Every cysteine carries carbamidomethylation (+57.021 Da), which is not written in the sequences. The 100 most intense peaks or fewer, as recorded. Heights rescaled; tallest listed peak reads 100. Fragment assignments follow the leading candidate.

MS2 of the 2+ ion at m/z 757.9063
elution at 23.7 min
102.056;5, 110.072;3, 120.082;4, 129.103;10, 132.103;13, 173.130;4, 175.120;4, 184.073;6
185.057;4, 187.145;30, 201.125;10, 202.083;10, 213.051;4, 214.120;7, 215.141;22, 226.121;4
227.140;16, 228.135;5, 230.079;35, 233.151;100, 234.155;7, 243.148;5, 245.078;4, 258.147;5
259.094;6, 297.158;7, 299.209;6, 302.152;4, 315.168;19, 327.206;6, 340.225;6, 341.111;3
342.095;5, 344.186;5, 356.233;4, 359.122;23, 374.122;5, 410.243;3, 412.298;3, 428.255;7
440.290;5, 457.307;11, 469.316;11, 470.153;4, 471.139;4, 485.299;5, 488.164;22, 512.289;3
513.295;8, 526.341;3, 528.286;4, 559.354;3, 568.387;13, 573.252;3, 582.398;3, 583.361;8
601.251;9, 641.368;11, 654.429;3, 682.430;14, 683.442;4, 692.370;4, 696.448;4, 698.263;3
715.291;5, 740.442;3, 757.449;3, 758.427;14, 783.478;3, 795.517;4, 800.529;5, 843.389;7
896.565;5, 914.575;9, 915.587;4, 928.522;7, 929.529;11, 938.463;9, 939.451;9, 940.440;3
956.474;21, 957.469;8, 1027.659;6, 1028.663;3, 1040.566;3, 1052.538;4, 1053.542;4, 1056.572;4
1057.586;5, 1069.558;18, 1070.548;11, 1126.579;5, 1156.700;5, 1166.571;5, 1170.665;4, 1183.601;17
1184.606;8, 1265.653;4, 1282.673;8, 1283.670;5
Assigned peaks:
y1: 132.10
y2: 233.15
y6: 559.35
y8: 800.53
y9: 914.58
y10: 1027.66
y11: 1156.70
b2: 230.08
b3: 359.12
b4: 488.16
b5: 601.25
b6: 715.29
b7: 843.39
b8: 956.47
b9: 1069.56
b10: 1126.58
b11: 1183.60
b12: 1282.67
b13(2+): 692.37
y2-H2O: 215.14
y5-H2O: 428.26
y7-H2O: 654.43
y9-H2O: 896.57
b2-NH3: 213.05
b3-H2O: 341.11
b3-NH3: 342.10
b4-H2O: 470.15
b4-NH3: 471.14
b6-NH3: 698.26
b8-H2O: 938.46
b8-NH3: 939.45
b9-NH3: 1052.54
b11-NH3: 1166.57
b12-NH3: 1265.65
a2: 202.08
a5: 573.25
internal VT-CO: 173.13
internal VT: 201.13
internal GGV: 214.12
internal LN: 228.14
internal NK: 243.15
internal DE: 245.08
internal GVT: 258.15
internal EE: 259.09
internal GGVT: 315.17
internal LGGV: 327.21
internal LNK: 356.23
internal DEE: 374.12
internal LNKL: 469.32
imm(E): 102.06
y2 M+1: 234.16
b8 M+1: 957.47
y10 M+1: 1028.66
b9-NH3 M+1: 1053.54
b11 M+1: 1184.61
b12 M+1: 1283.67
Match: NDEELNKLLGGVTI
Reliability: firm
Runners-up: none found
Calculated mass: 1513.7988 Da | Error: -0.5 ppm | Explained intensity: 66% | Bond coverage: 12 of 13 | Termini: one end was not made by the enzyme | Order taken from the database: N1-D2

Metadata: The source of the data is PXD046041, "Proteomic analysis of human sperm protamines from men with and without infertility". The origin of the sample is Homo sapiens. Conditions of this sample: material: sperm; extract: acid-extracted protamines, gel bands of protamine 1 and 2. Digest: trypsin. MS used: Orbitrap Fusion Lumos.